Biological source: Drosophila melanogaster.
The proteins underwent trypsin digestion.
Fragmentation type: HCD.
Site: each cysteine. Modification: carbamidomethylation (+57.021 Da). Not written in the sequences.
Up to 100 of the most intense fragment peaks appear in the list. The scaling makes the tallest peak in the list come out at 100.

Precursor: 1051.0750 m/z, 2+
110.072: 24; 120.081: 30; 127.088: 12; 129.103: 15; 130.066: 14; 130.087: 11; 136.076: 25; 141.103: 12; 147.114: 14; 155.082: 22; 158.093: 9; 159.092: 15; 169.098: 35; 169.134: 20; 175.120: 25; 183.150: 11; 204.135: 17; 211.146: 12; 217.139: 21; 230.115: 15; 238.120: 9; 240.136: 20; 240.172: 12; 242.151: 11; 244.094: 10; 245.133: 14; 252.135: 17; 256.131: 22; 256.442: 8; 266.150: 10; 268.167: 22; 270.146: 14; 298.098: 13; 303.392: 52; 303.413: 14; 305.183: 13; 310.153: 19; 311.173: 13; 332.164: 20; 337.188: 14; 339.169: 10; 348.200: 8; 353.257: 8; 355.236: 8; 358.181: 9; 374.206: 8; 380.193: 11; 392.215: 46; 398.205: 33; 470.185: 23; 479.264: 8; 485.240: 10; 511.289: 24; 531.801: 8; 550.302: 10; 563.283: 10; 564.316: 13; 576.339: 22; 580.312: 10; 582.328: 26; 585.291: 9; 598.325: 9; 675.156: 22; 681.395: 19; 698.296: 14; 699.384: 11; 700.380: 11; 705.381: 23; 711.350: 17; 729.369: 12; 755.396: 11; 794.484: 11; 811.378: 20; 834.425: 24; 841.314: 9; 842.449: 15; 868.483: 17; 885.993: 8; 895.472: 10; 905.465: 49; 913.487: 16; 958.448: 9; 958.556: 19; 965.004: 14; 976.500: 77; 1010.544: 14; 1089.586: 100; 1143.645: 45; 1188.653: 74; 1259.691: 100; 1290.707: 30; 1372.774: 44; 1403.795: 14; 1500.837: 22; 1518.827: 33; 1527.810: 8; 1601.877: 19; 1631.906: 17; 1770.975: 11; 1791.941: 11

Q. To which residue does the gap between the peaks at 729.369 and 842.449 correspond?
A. The observed gap, 113.080, agrees with the residue mass of leucine or isoleucine (L/I), 113.084.

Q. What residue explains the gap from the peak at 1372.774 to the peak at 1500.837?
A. The spacing of 128.063 matches glutamine (Q), whose residue mass is 128.059.

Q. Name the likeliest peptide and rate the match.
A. LMSPATQLAVLAAEEALSTGK
Confidence in the match: good, 90%

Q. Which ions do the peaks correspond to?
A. {"129.103": "y1-H2O", "130.087": "y1-NH3", "147.114": "y1", "204.135": "y2", "217.139": "a2", "238.120": "int. SPA-H2O", "245.133": "b2", "252.135": "int. PAT-H2O", "256.131": "int. SPA", "270.146": "int. PAT", "305.183": "y3", "332.164": "b3", "355.236": "int. AVLA", "374.206": "y4-H2O", "392.215": "y4", "398.205": "int. PATQ", "511.289": "int. PATQL", "576.339": "y6", "582.328": "int. PATQLA", "705.381": "y7", "711.350": "b7-H2O", "729.369": "b7", "834.425": "y8", "842.449": "b8", "895.472": "b9-H2O", "905.465": "y9", "913.487": "b9", "976.500": "y10", "1089.586": "y11", "1188.653": "y12", "1259.691": "y13", "1372.774": "y14", "1500.837": "y15", "1601.877": "y16"}

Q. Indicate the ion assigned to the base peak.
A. m/z 1089.586 = y11; the last 11 residues (LAAEEALSTGK), charge 1+.